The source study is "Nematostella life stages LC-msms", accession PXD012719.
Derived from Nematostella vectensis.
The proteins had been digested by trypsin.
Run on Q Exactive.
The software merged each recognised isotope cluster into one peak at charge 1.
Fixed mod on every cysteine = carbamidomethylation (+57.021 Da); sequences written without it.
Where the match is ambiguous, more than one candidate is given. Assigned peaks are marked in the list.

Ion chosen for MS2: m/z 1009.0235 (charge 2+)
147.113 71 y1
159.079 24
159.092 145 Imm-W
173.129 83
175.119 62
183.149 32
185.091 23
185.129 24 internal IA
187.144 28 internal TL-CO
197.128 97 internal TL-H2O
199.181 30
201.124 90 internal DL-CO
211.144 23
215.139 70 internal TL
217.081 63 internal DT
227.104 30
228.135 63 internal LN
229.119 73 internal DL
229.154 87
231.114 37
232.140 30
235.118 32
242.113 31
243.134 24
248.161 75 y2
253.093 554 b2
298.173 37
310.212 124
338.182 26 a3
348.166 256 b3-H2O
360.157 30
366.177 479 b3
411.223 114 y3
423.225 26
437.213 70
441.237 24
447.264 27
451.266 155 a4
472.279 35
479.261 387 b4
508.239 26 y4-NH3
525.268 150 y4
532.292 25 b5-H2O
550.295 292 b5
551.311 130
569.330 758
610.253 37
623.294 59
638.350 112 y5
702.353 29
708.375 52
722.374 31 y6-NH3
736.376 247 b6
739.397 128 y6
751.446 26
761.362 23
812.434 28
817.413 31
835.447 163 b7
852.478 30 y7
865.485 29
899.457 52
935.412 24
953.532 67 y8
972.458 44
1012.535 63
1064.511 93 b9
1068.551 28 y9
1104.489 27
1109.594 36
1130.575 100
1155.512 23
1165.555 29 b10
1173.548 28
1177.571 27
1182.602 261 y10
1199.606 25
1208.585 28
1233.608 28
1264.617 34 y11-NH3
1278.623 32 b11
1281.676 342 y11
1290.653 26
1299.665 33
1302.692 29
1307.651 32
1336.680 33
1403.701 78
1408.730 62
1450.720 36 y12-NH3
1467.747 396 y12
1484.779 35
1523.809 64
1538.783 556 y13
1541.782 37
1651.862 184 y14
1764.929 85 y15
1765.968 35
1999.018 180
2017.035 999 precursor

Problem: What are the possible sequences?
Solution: HDLIAWVNDTLTLNYTK
Assignment confidence: very strong, 99%
Alternative assignments: -

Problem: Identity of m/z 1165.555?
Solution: At m/z 1165.555 the ion is b10, which denotes the first 10 residues (HDLIAWVNDT), charge 1+.

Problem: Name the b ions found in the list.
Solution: b2, b3, b4, b5, b6, b7, b9, b10 and b11.

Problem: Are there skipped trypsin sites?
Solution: Missed sites: 0.